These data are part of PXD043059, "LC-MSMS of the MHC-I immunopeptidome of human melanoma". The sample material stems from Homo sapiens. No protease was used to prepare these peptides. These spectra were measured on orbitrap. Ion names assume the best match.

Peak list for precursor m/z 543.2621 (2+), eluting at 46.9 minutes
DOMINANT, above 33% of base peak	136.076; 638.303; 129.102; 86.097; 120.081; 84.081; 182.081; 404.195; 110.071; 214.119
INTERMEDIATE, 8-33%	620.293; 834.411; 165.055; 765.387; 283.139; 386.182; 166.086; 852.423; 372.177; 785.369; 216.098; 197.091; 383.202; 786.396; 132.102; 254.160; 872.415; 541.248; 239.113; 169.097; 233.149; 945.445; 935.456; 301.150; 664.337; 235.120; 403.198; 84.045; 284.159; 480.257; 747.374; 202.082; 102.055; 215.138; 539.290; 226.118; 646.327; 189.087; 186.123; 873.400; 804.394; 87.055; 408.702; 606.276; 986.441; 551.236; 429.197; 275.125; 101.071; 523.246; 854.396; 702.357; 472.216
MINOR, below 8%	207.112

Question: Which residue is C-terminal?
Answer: Phenylalanine, symbol F.

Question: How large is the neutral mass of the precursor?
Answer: The value is 1084.510 Da, the product of (m/z − 1.00728) and 2.

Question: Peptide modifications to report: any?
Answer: No, there is none to report.

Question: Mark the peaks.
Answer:
- y1+ +F, 166.086
- y3+ +HT, 404.195
- y4+ +H, 541.248
- y5+ +P, 638.303
- y6+ +F, 785.369
- y7+ +S, 872.415
- y8+ +N, 986.441
- b2+ +VN, 214.119
- b3+ +S, 301.150
- y3-H2O+, 386.182
- y4-H2O+, 523.246
- y5-H2O+, 620.293
- y7-H2O+, 854.396
- b2-NH3+, 197.091
- b3-H2O+, 283.139
- a2+, 186.123
- int. PHH, 372.177
- Imm-N, 87.055
- Imm-H, 110.071
- Imm-F, 120.081

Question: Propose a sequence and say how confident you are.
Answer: VNSFPHHTF
Estimated probability: 99%

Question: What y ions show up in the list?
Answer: y1, y3, y4, y5, y6, y7 and y8.

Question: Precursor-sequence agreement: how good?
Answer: Calculation gives m/z 543.2618, hence an error of +0.6 ppm.